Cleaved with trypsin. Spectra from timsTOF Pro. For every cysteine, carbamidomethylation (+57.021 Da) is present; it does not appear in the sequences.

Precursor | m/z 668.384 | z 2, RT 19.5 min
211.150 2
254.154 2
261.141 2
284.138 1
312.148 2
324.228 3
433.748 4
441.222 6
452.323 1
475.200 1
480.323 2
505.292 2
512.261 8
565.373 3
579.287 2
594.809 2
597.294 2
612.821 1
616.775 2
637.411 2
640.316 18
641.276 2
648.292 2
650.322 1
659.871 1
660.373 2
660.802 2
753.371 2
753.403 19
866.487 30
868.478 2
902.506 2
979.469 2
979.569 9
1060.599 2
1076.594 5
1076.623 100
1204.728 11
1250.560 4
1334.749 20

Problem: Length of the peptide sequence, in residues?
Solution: 11 residues.

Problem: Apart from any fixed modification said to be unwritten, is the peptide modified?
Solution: No reportable modification.

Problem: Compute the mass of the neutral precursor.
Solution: 1334.753 Da = 2 × (m/z − 1.00728).

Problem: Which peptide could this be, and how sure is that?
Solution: MKPILLQAHER (prob. 99%)

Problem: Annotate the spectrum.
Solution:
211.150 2 unassigned
254.154 2 unassigned
261.141 2 unassigned
284.138 1 unassigned
312.148 2 y5-17(2+)
324.228 3 int(PIL)
433.748 4 y7(2+)
441.222 6 y3
452.323 1 int(KPIL)
475.200 1 unassigned
480.323 2 unassigned
505.292 2 unassigned
512.261 8 y4
565.373 3 int(PILLQ)
579.287 2 unassigned
594.809 2 unassigned
597.294 2 unassigned
612.821 1 unassigned
616.775 2 unassigned
637.411 2 unassigned
640.316 18 y5
641.276 2 unassigned
648.292 2 unassigned
650.322 1 unassigned
659.871 1 parent-17(2+)
660.373 2 parent-17(2+) isotope
660.802 2 unassigned
753.371 2 unassigned
753.403 19 y6
866.487 30 y7
868.478 2 unassigned
902.506 2 unassigned
979.469 2 unassigned
979.569 9 y8
1060.599 2 unassigned
1076.594 5 unassigned
1076.623 100 y9
1204.728 11 y10
1250.560 4 unassigned
1334.749 20 unassigned

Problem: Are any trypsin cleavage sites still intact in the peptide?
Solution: No missed sites.

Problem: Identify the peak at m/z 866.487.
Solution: m/z 866.487 = y7; the last 7 residues (LLQAHER), charge 1+.

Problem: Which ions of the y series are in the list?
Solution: y3, y4, y5, y6, y7, y8, y9 and y10.

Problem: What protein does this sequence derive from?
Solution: Eukaryotic translation initiation factor 3 subunit I (IZO911_LOCUS13216, A0A818WZW5, Adineta steineri), residues 1 to 11; it is shared, with other genes numbering 2.